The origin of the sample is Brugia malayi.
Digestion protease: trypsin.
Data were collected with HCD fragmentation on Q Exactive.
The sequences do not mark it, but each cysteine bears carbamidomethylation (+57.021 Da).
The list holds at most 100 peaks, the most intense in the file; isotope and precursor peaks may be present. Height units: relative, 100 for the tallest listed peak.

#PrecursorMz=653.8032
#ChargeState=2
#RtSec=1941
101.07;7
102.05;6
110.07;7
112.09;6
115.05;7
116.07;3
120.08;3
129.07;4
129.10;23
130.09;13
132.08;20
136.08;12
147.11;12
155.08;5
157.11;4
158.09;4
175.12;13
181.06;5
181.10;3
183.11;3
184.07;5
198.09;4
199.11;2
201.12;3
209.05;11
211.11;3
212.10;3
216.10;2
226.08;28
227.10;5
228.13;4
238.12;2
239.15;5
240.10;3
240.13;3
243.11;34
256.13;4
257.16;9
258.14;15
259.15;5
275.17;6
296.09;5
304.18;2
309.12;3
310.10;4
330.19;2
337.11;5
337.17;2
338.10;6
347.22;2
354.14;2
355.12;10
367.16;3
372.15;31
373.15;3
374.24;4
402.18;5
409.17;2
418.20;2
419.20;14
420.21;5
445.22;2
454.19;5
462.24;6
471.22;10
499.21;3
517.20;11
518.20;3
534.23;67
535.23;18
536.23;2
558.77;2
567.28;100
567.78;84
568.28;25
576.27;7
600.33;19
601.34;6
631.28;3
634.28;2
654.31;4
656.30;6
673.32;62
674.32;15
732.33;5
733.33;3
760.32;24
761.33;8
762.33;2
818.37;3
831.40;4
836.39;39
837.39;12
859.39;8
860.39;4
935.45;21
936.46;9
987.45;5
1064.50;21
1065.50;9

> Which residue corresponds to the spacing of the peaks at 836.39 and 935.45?
That is a gap of 99.06, so it matches valine (V) (residue mass 99.07).

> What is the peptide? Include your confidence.
NQEVYPGTNER
P(correct): 0.99

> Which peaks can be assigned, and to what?
| m/z | ion |
|---|---|
| 101.07 | Imm-Q |
| 102.05 | Imm-E |
| 112.09 | Imm-R-NH3 |
| 136.08 | Imm-Y |
| 157.11 | y1-H2O |
| 158.09 | y1-NH3 |
| 175.12 | y1 |
| 226.08 | b2-NH3 |
| 238.12 | int(PGT-H2O) |
| 243.11 | b2 |
| 256.13 | int(PGT) |
| 337.17 | y6^2 |
| 354.14 | b3-H2O |
| 355.12 | b3-NH3 |
| 372.15 | b3 |
| 373.15 | b3 M+1 |
| 418.20 | y3 |
| 454.19 | b4-NH3 |
| 471.22 | b4 |
| 499.21 | int(PGTNE) |
| 576.27 | y5 |
| 634.28 | b5 |
| 656.30 | y6-NH3 |
| 673.32 | y6 |
| 674.32 | y6 M+1 |
| 818.37 | y7-H2O |
| 836.39 | y7 |
| 837.39 | y7 M+1 |
| 935.45 | y8 |
| 936.46 | y8 M+1 |
| 1064.50 | y9 |
| 1065.50 | y9 M+1 |

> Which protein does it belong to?
KH domain containing protein (Bma-nova-1, A0A4E9FP06), residues 94 to 104 (other genes whose proteins hold it: 1).

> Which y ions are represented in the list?
y1, y3, y5, y6, y7, y8 and y9.

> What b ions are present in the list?
b2, b3, b4 and b5.